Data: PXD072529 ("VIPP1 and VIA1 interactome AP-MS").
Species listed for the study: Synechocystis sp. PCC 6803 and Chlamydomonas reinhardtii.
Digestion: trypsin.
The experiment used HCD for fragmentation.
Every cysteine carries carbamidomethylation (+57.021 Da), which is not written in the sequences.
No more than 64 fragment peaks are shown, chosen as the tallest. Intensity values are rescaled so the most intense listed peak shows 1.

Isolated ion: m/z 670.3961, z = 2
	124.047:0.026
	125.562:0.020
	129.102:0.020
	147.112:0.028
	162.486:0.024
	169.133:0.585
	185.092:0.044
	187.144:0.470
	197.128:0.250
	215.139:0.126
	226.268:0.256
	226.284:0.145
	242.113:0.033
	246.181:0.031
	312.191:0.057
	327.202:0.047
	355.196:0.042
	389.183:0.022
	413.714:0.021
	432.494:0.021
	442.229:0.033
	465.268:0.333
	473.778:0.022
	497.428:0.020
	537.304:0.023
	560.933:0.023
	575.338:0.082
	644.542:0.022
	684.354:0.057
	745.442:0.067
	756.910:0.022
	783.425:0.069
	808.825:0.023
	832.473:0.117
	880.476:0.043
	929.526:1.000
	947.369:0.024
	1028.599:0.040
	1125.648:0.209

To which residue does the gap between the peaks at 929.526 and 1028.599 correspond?
Peak-to-peak difference 99.073; matches valine (V), residue mass 99.068.

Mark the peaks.
147.112 is y1; 246.181 is y2; 575.338 is y5; 745.442 is y7; 832.473 is y8; 929.526 is y9; 465.268 is y9 2+; 1028.599 is y10; 1125.648 is y11; 215.139 is b2; 312.191 is b3; 129.102 is y1-H2O; 197.128 is b2-H2O; 187.144 is a2; 185.092 is int. PS; 242.113 is int. PSG; 355.196 is int. PSGI; 442.229 is int. PSGIS

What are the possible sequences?
#1 TLPVPSGISIEVK	0.99